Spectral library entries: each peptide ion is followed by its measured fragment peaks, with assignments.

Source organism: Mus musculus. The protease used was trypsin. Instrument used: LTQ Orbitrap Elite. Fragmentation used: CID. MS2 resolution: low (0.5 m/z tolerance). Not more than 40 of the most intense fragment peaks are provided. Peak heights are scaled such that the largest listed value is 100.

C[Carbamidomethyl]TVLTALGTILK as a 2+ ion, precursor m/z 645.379
227.05	20	?
228.06	12	?
261.98	12	b(2)
326.18	13	?
327.17	14	?
343.08	32	b(3)-H2O
361.06	27	b(3)
474.25	31	b(4) or y(4)
482.11	80	?
483.09	15	?
531.45	92	y(5)
532.31	26	y(5) 13C
557.31	9	b(5)-H2O
602.57	10	?
610.52	11	?
618.45	12	?
627.49	34	?
628.30	31	?
629.27	9	?
633.64	14	?
634.67	39	?
636.45	100	parent-H2O++
637.05	13	?
715.48	37	y(7)
716.46	12	y(7) 13C
741.45	11	b(7)-H2O
759.45	16	b(7)
784.75	12	?
799.64	16	?
816.52	72	y(8)
817.51	22	y(8) 13C
929.58	52	y(9)
930.59	24	y(9) 13C
961.58	21	?
962.59	57	?
963.57	85	?
964.52	44	?
1028.71	27	y(10)
1029.73	13	y(10) 13C
1062.55	10	?
Chance of being right: 0.99